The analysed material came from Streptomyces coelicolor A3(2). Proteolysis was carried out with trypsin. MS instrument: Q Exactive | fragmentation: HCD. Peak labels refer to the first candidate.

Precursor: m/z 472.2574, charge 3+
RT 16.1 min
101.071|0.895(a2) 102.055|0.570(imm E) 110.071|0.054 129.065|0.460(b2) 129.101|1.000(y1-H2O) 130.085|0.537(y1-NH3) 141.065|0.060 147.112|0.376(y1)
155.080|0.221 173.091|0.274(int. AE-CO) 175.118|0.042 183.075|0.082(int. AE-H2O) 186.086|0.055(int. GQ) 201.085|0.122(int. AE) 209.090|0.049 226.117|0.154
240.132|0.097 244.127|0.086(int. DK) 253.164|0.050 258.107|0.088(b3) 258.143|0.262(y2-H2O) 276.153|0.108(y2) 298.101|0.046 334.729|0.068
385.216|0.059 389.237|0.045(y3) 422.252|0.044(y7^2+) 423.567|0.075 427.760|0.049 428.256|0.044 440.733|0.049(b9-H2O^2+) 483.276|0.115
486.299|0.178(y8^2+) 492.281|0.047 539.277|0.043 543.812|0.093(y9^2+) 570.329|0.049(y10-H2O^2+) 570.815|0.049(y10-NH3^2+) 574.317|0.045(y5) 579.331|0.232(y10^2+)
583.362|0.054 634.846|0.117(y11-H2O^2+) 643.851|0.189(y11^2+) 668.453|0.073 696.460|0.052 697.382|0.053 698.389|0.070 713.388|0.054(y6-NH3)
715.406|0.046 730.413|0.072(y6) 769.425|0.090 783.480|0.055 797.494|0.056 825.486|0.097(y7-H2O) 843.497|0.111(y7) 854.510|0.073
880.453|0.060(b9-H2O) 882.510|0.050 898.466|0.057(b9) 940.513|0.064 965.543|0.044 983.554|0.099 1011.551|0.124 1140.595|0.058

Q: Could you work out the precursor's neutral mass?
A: 1413.750 Da, from (m/z − 1.00728) × 3.

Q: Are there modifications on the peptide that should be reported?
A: No reportable modification.

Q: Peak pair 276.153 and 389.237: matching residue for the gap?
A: Observed difference: 113.084. Matching residue: leucine or isoleucine (L/I). Residue mass: 113.084.

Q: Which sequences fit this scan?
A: GAEADKIRGQLEK
Posterior probability: 99%

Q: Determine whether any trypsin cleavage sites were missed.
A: The missed-cleavage count is 2, with no cut after K6 and R8.

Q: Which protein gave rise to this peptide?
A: Small ribosomal subunit protein uS3 (rpsC, Q9L0D4), residues 80 to 92.

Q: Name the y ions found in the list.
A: y1, y2, y3, y5, y6, y7, y8, y9, y10 and y11.